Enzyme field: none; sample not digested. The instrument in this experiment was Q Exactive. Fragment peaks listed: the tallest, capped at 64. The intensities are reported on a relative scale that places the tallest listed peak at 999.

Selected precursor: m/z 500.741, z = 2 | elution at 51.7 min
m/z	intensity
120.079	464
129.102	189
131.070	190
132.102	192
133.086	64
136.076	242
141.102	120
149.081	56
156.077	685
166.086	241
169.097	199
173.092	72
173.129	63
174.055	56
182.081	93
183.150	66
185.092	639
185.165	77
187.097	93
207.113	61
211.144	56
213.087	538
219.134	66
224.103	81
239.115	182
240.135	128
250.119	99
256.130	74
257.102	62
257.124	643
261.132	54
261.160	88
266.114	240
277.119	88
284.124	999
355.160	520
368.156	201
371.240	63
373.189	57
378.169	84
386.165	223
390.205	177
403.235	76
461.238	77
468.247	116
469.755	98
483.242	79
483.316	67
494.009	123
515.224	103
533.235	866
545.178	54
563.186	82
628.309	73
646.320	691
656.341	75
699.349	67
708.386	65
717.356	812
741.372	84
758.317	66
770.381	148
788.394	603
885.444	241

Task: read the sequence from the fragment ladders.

The precursor m/z of 500.741 at charge 2+ translates to a neutral mass of 999.467 Da.

Beginning at water plus a proton (19.018), read the y ions from the C-terminus:
y1 156.077: +137.059 = H
y2 257.124: +101.047 = T
y3 386.165: +129.041 = E
y4 533.235: +147.070 = F
y5 646.320: +113.085 = L/I
y6 717.356: +71.036 = A
y7 788.394: +71.038 = A
y8 885.444: +97.050 = P
Interval from the last y ion to the full peptide (MH+): 115.03 = D

With a proton (1.007) as the starting point, the b ladder from the N-terminus reads:
b2 213.087: +212.080 = a gap consistent with D + P
b3 284.124: +71.037 = A
b4 355.160: +71.036 = A
b5 468.247: +113.087 = L/I

Calculated mass 999.466 Da; matched peptide DPAALFETH. The steps do not tell L from I, so the letters chosen there are not shown by the ladders.

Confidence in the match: 99%
Peak identities: 156.077 y1, 257.124 y2, 386.165 y3, 533.235 y4, 646.320 y5, 717.356 y6, 788.394 y7, 885.444 y8, 213.087 b2, 284.124 b3, 355.160 b4, 468.247 b5, 239.115 y2-H2O, 368.156 y3-H2O, 515.224 y4-H2O, 628.309 y5-H2O, 699.349 y6-H2O, 770.381 y7-H2O, 266.114 b3-H2O, 185.092 a2, 256.130 a3, 141.102 internal PA-CO, 169.097 internal PA, 240.135 internal PAA, 261.160 internal LF, 277.119 internal FE, 390.205 internal LFE, 403.235 internal AALF, 461.238 internal ALFE, 120.079 immonium F